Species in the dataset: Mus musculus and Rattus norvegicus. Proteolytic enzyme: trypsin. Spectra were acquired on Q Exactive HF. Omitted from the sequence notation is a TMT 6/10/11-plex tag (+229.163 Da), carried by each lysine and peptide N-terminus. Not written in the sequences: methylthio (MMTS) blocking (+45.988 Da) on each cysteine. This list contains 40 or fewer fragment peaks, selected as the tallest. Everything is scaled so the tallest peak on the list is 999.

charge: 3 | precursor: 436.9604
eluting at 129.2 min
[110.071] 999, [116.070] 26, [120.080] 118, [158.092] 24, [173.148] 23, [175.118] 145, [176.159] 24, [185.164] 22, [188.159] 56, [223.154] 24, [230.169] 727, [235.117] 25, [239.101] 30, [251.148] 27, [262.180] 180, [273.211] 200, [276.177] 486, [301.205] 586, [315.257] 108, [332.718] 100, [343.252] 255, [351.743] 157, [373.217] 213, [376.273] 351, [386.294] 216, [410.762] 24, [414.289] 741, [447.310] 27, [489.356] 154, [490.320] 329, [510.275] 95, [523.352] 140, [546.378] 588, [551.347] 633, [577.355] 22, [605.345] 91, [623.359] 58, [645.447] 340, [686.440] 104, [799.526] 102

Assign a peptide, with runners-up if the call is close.
ALHLVGLK - 0.99

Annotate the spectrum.
376.27 = y1+, 489.36 = y2+, 546.38 = y3+, 645.45 = y4+, 301.21 = b1+, 414.29 = b2+, 551.35 = b3+, 276.18 = b3++, 332.72 = b4++, 410.76 = b6++, 273.21 = a1+, 386.29 = a2+, 523.35 = a3+, 223.15 = internal-LH-CO, 251.15 = internal-LH, 110.07 = imm H, 230.17 = tag ion

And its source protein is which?
Fatty acid synthase (Fasn, P19096, Mus musculus), residues 1379 to 1386; the same sequence is also encoded elsewhere (other genes: 1).

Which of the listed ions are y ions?
y1, y2, y3 and y4.

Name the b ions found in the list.
b1, b2, b3, b4 and b6.